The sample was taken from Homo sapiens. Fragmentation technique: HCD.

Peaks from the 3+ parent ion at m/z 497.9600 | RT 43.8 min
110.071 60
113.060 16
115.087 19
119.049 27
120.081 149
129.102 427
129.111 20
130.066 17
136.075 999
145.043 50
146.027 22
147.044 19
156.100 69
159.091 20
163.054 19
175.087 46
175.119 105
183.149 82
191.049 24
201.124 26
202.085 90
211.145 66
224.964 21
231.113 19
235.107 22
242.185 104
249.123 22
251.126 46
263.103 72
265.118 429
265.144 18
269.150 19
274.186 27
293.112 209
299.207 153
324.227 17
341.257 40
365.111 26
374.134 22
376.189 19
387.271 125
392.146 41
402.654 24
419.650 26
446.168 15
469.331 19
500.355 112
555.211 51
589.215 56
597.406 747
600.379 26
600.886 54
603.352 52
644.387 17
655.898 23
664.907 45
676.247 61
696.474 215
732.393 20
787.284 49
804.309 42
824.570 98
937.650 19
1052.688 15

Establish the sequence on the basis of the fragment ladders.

The precursor ion (m/z 497.9600, charge 3+) has a neutral mass of 1490.858 Da.

y series, C-terminal residue first, counted from water plus a proton (19.018):
y1 175.119: +156.101 = R
y2 274.186: +99.067 = V
y3 387.271: +113.085 = L/I
y4 500.355: +113.084 = L/I
y5 597.406: +97.051 = P
y6 696.474: +99.068 = V
y7 824.570: +128.096 = K
y8 937.650: +113.080 = L/I
y9 1052.688: +115.038 = D
From the last y ion up to MH+: 439.18 = a gap, not read here

Starting from a proton (1.007), the b series reads from the N-terminus:
b2 293.112: +292.105 = a gap consistent with E + Y
b4 555.211: +262.099 = a gap consistent with D + F, or M + M

Across the two ladders, b 293.112 to the complement of y 1052.688: 147.07 = F

So far the sequence reads <292.105>FDLKVPLLVR, with masses in place of the unread parts. Leu and Ile weigh the same, so both are written L.

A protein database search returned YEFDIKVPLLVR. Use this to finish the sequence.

YE weighs 292.106, for the gap of 292.105.
Calculated mass 1490.850 Da; observed 1490.858 Da.

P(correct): 90%
What each peak is:
immonium F: 120.081
immonium Y: 136.075
y1: 175.119
PL-CO internal: 183.149
PL internal: 211.145
FD-CO internal: 235.107
IK internal: 242.185
FD internal: 263.103
a2: 265.118
y2: 274.186
b2: 293.112
y5(2+): 299.207
PLL internal: 324.227
IKV internal: 341.257
EFD-H2O internal: 374.134
FDI internal: 376.189
y3: 387.271
EFD internal: 392.146
y8(2+): 469.331
y4: 500.355
b4: 555.211
y5: 597.406
y10(2+): 600.379
y11-H2O(2+): 655.898
y11(2+): 664.907
y6: 696.474
y7: 824.570
y8: 937.650
y9: 1052.688